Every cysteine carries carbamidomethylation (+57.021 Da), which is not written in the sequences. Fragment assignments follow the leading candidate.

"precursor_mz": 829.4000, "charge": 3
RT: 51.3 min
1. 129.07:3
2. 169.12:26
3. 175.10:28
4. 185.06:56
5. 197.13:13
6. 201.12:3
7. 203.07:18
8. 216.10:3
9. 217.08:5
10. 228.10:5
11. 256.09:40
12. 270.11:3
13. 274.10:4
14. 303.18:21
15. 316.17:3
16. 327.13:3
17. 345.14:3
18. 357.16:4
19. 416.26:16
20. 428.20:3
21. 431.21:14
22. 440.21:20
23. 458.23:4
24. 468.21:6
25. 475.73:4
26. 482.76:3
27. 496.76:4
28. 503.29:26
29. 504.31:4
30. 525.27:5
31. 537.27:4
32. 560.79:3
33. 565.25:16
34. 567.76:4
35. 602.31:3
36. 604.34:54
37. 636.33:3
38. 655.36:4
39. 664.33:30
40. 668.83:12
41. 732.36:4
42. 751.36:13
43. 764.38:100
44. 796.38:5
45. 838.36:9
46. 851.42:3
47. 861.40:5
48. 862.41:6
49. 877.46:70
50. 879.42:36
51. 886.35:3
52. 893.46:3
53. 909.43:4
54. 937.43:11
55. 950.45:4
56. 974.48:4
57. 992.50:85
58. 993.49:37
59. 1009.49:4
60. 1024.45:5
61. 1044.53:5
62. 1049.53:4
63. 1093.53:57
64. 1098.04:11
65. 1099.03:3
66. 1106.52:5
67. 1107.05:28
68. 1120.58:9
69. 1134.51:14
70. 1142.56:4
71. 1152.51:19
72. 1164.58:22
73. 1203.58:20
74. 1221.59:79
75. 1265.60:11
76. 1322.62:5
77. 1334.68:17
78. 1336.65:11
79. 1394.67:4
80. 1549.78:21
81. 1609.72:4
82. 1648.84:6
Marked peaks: [(129.07, "int GA"), (185.06, "b2-18"), (197.13, "int PV"), (201.12, "int SL"), (203.07, "b2"), (216.10, "int SQ"), (217.08, "int TD"), (256.09, "b3-18"), (274.10, "b3"), (303.18, "y3"), (345.14, "int GATD"), (357.16, "int PVC"), (416.26, "y4"), (428.20, "int APVC"), (468.21, "int VCAH"), (503.29, "y5"), (567.76, "b11-18^2"), (604.34, "y6"), (664.33, "int PVCAHV"), (764.38, "y7"), (838.36, "b8"), (877.46, "y8"), (893.46, "y17^2"), (909.43, "a9"), (937.43, "b9"), (974.48, "y9-18"), (992.50, "y9"), (1024.45, "b10"), (1049.53, "y20-18^2"), (1093.53, "y10"), (1098.04, "y21-18^2"), (1107.05, "y21^2"), (1134.51, "b11-18"), (1142.56, "y22^2"), (1152.51, "b11"), (1164.58, "y11"), (1203.58, "y12-18"), (1221.59, "y12"), (1265.60, "b12"), (1322.62, "b13"), (1334.68, "y13"), (1549.78, "y15"), (1609.72, "b16"), (1648.84, "y16")]
Sequence: DSAPVCAHVSQIGATDLCTSLGAR
Reliability: 99%
Runners-up: none
Mods: only the fixed ones
Chemical formula: C101H168N32O37S2
Intensity explained: 74%
Bond coverage: 17 of 23
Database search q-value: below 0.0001
Protein: UDP-3-O-acyl-N-acetylglucosamine deacetylase (lpxC, Q57C85)
Position in protein: 47-70
Species: Brucella abortus

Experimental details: Taxonomy: Brucella abortus. Sample conditions: strain: 104-M; material: cells. Proteins were proteolysed with trypsin. Instrument = Q Exactive.